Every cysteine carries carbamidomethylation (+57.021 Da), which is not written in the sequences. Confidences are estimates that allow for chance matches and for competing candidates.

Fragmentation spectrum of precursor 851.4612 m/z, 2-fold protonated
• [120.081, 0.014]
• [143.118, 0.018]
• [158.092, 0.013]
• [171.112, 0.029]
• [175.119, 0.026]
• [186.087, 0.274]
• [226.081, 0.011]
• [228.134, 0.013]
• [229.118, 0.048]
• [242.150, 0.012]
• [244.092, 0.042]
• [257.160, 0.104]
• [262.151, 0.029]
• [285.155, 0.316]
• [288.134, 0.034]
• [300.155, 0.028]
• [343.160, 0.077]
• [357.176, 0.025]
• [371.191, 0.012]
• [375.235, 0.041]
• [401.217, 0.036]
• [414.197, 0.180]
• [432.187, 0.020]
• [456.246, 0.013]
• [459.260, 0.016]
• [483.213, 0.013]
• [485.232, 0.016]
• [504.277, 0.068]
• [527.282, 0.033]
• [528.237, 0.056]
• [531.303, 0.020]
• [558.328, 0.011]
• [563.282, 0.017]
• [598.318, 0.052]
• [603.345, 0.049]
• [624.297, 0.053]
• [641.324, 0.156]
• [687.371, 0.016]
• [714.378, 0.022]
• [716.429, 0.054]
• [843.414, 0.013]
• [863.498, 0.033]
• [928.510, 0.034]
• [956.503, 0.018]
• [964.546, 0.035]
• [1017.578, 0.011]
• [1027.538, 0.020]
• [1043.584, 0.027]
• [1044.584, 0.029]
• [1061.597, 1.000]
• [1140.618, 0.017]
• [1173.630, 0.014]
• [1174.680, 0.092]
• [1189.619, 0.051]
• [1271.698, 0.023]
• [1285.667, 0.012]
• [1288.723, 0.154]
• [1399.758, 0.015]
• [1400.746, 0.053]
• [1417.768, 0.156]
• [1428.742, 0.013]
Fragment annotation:
  175.119 y1 +R
  262.151 y2 +S
  375.235 y3 +L
  504.277 y4 +E
  603.345 y5 +V
  716.429 y6 +L
  863.498 y7 +F
  964.546 y8 +T
  1061.597 y9 +P
  531.303 y9(2+)
  1174.680 y10 +L
  1288.723 y11 +N
  1417.768 y12 +E
  186.087 b2 +[Carbamyl]-AA
  285.155 b3 +V
  414.197 b4 +E
  528.237 b5 +N
  641.324 b6 +L
  1043.584 y9-18
  1271.698 y11-17
  1399.758 y12-18
  1400.746 y12-17
  624.297 b6-17
  158.092 a2
  257.160 a3
  143.118 internal AV-28
  171.112 internal AV
  226.081 internal EN-18
  228.134 internal NL
  229.118 internal VE
  244.092 internal EN
  300.155 internal AVE
  343.160 internal VEN
  357.176 internal ENL
  456.246 internal VENL
  459.260 internal LPTF
  558.328 internal PTFLV
  687.371 internal PTFLVE
  120.081 immonium F
  1044.584 y9-18 M+1
Rank 1: [Carbamyl]-AAVENLPTFLVELSR (0.99)
Modified residues: carbamylation on the N-terminus
Elemental formula: C76H124N20O24
Mass error: -1.1 ppm
Matched intensity: 88%
Bonds covered: 13 of 14
From protein: Importin subunit beta-1 (KPNB1, Q14974)
Protein positions: 28-42
Precursor neutral mass: 1700.908 Da
Residues the ladder does not order: A1-A2

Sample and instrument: Organism of origin: Homo sapiens. Recorded for this sample: run type: fraction series; strain: HEK293; material: cells; fraction: 04. The protease here was trypsin. These are HCD spectra.